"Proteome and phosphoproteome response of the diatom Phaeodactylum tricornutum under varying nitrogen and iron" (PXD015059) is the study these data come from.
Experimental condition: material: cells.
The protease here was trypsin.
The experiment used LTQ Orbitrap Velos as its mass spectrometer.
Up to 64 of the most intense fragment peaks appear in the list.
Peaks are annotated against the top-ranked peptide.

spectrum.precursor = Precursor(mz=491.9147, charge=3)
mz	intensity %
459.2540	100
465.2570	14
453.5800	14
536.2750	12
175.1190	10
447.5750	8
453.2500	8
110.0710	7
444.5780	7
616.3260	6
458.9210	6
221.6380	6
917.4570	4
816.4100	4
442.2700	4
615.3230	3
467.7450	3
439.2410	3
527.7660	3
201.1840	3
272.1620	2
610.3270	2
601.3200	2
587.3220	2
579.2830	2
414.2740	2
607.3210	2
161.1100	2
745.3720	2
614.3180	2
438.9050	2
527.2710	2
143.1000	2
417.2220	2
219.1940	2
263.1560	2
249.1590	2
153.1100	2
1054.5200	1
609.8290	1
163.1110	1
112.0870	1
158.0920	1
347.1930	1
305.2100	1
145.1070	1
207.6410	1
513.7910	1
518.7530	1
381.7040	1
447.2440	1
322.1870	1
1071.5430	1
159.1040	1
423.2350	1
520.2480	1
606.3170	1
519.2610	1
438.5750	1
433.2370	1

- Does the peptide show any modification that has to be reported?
  Yep: an iTRAQ 8-plex tag on the N-terminus and phosphorylation on S4.

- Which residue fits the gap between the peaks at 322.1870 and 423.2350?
  The spacing comes out at 101.0480. That corresponds to threonine (T), residue mass 101.0477.

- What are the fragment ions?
  parent-H3PO4+++ (459.25), y1 (175.12), immonium H (110.07), b1++ (221.64), b1 (442.27), y8-H3PO4++ (467.75), b2++ (272.16), b8-H3PO4++ (601.32), a1 (414.27), y7-H3PO4++ (417.22), b2-H2O++ (263.16), immonium R-NH3 (112.09), y1-NH3 (158.09), y5++ (347.19), whole tag (305.21), y6-H3PO4++ (381.70), y2 (322.19), y3 (423.24), y4-NH3 (520.25)

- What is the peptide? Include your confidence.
  [+304.2054]-HTAS[+79.9663]RNTFR (probable)

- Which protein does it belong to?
  Uncharacterized protein (PHATRDRAFT_46022, B7FZT0), residues 35 to 43.